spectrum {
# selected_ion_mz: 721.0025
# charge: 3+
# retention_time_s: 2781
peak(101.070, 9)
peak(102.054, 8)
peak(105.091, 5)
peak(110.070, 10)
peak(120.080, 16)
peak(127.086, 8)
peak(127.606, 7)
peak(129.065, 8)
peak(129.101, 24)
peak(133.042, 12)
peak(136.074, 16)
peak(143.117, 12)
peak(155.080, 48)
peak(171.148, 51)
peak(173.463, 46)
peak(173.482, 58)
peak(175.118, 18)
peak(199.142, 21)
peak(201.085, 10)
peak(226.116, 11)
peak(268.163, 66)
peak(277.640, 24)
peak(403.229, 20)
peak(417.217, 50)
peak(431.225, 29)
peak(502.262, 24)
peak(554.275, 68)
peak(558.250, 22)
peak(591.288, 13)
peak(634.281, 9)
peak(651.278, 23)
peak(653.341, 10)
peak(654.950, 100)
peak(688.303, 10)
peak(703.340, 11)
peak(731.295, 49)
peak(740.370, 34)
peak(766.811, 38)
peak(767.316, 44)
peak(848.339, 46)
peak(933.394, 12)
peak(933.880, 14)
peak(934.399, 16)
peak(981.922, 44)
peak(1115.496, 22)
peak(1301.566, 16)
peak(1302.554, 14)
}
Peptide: VVPGLYAC(cam)GESGC(cam)ASVHGANR (almost certain, 99%)
Modifications: carbamidomethylation on C8 and carbamidomethylation on C13
Calculated monoisotopic mass: 2159.9841 Da
Precursor mass error: +0.7 ppm
Matched intensity: 76%
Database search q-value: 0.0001
Residues whose order the peaks leave open: G4-L5, G9-E10, S11-A14, G18-N20
Peaks accounted for:
internal-GA-CO	101.07
immonium E	102.05
immonium H	110.07
internal-PG-CO	127.09
internal-GA	129.07
immonium C(cam)	133.04
immonium Y	136.07
internal-PG	155.08
a2	171.15
y1	175.12
b2	199.14
internal-PGL	268.16
y5(2+)	277.64
y4	417.22
internal-PGLY	431.23
internal-PGLYA	502.26
y5	554.28
y11(2+)	558.25
y13(2+)	651.28
y6	653.34
y19(3+)	654.95
y14(2+)	731.30
y7	740.37
y15(2+)	766.81
y15(2+) isotope	767.32
y16(2+)	848.34
y18(2+)	933.39
y19(2+)	981.92
y11	1115.50
y13	1301.57

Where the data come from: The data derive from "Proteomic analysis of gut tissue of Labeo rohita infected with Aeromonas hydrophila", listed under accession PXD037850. organism=Labeo rohita. Proteolysis was carried out with trypsin. Fragmentation: HCD; instrument: Orbitrap Fusion.